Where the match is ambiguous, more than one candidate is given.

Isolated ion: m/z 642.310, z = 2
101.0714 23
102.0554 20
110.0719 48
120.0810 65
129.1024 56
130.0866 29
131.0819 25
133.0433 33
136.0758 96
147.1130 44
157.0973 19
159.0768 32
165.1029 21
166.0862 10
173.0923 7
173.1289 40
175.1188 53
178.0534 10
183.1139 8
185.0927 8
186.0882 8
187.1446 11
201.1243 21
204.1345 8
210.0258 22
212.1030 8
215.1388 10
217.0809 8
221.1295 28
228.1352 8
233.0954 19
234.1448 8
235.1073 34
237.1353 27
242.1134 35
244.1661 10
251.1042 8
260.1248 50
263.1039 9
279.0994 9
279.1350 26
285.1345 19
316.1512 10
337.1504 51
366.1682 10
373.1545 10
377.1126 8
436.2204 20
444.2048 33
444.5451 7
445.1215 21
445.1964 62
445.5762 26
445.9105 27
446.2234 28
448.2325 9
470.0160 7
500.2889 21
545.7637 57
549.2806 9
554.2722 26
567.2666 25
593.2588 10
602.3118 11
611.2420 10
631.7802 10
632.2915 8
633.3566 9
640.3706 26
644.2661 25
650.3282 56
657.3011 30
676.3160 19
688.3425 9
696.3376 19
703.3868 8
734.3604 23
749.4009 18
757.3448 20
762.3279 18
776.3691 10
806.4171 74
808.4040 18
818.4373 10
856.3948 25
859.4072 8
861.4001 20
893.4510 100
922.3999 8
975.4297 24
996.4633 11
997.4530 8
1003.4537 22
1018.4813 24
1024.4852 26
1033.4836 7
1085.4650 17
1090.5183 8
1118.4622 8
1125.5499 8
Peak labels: 175.1188: y1 +R | 448.2325: y3 +C[Carbamidomethyl]L | 549.2806: y4 +T | 650.3282: y5 +T | 749.4009: y6 +V | 806.4171: y7 +G | 893.4510: y8 +S | 1024.4852: y9 +M | 159.0768: b2 +SA | 260.1248: b3 +T | 554.2722: y10-18^2 | 242.1134: b3-18 | 373.1545: b4-18 | 131.0819: a2 | 133.0433: imm C(cam)
Proposed peptides: {"SATMSGVTTC[Carbamidomethyl]LR": "very high"}
Mods: carbamidomethylation on C10; Calculated mass: 1282.6010 Da; Share of listed intensity explained: 25%; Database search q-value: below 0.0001; Observed mass: 1282.605 Da; Stretches of unproven order: S1-A2, C10-L11

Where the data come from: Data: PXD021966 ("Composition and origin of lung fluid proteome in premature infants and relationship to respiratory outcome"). The specimen is from Homo sapiens. Sample details: material: tracheal aspirate; clinical group: intubated premature infant with lung injury. Proteolysis was carried out with trypsin. Spectra were recorded on Q Exactive using HCD fragmentation.